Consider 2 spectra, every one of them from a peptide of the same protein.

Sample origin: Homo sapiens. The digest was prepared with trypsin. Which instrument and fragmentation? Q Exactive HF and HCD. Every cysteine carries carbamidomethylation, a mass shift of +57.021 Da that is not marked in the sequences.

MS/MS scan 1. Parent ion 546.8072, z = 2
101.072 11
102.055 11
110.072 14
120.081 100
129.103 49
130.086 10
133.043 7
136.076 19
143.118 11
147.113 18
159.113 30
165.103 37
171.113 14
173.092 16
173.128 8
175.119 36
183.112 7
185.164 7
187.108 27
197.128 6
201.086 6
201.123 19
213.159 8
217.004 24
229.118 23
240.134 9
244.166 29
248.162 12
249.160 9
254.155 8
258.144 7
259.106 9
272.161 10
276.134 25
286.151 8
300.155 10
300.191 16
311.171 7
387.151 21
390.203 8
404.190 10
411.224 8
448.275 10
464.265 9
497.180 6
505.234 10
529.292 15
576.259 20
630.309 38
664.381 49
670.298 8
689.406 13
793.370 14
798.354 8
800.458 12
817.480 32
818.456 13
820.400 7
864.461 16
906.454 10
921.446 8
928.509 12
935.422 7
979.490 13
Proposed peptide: FQQIQTVTK
P(correct): 98%
Other candidates: none close
Peak labels: 147.113 = y1+; 248.162 = y2+; 448.275 = y4+; 689.406 = y6+; 817.480 = y7+; 276.134 = b2+; 404.190 = b3+; 129.103 = y1-H2O+; 130.086 = y1-NH3+; 800.458 = y7-NH3+; 928.509 = y8-NH3+; 464.265 = y8-H2O++; 259.106 = b2-NH3+; 101.072 = Q immonium; 120.081 = F immonium

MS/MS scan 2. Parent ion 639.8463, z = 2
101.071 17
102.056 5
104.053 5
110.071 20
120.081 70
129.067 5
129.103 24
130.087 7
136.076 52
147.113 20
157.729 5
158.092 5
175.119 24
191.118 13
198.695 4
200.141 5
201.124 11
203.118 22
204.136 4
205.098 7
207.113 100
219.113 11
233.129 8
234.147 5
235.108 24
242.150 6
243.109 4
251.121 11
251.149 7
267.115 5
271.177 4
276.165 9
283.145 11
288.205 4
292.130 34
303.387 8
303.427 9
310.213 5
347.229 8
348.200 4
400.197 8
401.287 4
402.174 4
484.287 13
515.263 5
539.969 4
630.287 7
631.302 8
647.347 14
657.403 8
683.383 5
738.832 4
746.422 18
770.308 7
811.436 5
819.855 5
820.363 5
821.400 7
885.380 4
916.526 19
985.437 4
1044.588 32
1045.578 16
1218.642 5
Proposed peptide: SFGAGIVYHLSK
P(correct): 99%
Other candidates: none close
Peak labels: 147.113 = y1+; 234.147 = y2+; 347.229 = y3+; 484.287 = y4+; 647.347 = y5+; 746.422 = y6+; 916.526 = y8+; 1044.588 = y10+; 235.108 = b2+; 292.130 = b3+; 129.103 = y1-H2O+; 130.087 = y1-NH3+; 402.174 = b5-H2O+; 515.263 = b6-H2O+; 207.113 = a2+; 101.071 = int. GA-CO; 129.067 = int. GA; 201.124 = int. LS; 205.098 = int. FG; 242.150 = int. AGI; 251.149 = int. HL; 400.197 = int. VYH; 110.071 = H immonium; 120.081 = F immonium; 136.076 = Y immonium

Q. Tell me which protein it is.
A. Excitatory amino acid transporter 2 (SLC1A2, P43004).

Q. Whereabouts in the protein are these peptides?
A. FQQIQTVTK (185-193), SFGAGIVYHLSK (487-498).

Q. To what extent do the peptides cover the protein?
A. They account for 21 of the protein's 574 residues (4%).